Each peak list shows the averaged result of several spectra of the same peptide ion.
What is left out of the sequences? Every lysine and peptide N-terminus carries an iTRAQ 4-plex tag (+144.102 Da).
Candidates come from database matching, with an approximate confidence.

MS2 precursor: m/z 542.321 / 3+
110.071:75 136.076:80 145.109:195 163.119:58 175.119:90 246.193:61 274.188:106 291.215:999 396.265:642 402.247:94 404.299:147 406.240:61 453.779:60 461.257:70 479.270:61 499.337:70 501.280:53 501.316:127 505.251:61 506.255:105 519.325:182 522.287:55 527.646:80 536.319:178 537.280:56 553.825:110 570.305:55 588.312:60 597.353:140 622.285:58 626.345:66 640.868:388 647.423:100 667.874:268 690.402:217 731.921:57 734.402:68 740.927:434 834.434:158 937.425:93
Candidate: TVSSSIDKLDK (confidence 0.99)
Monoisotopic mass: 1623.9409 Da
Explained intensity: 63%
Bonds covered: 8 of 10
Order taken from the database: S4-I6
Annotation: {"145.11": "cleaved tag", "274.19": "y1-NH3", "291.22": "y1", "396.27": "y4++", "406.24": "y2", "453.78": "y5++", "501.28": "b4-H2O", "501.32": "y3-H2O", "519.33": "y3", "536.32": "p-H2O+++", "588.31": "b5-H2O", "597.35": "y8++", "640.87": "y9++", "667.87": "b10++", "690.40": "y10++", "834.43": "b7"}

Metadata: The sample derives from Plasmodium falciparum. Which fragmentation method? HCD.